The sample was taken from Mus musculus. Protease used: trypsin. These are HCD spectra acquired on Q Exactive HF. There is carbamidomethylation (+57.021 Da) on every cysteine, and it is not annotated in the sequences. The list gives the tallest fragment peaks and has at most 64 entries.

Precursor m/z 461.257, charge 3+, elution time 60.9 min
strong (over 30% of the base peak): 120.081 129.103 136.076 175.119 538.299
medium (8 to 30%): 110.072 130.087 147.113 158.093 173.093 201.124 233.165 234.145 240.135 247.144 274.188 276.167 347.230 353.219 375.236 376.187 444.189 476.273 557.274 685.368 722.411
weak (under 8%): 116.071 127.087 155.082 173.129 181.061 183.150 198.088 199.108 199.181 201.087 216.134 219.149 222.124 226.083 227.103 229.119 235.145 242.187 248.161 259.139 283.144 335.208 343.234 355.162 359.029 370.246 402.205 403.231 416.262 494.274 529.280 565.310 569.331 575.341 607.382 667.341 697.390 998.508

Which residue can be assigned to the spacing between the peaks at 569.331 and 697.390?
Delta = 128.059; match: glutamine (Q) (residue mass 128.059).

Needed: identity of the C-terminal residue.
That is arginine (R).

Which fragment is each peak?
175.12: y1+ +R | 276.17: y2+ +T | 375.24: y3+ +V | 538.30: y4+ +Y | 685.37: y5+ +F | 242.19: b2+ +KL | 343.23: b3+ +T | 569.33: b5+ +PE | 697.39: b6+ +Q | 158.09: y1-NH3+ | 259.14: y2-NH3+ | 355.16: internal PEQ | 120.08: Imm-F | 136.08: Imm-Y

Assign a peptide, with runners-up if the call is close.
1. KLTPEQFYVTR: very strong

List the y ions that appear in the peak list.
y1, y2, y3, y4 and y5.

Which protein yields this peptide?
Methionine-R-sulfoxide reductase B2, mitochondrial (Msrb2, Q78J03), residues 50 to 60.

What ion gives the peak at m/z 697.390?
The peak at m/z 697.390 is the ion b6+, which here means the first 6 residues (KLTPEQ), charge 1+.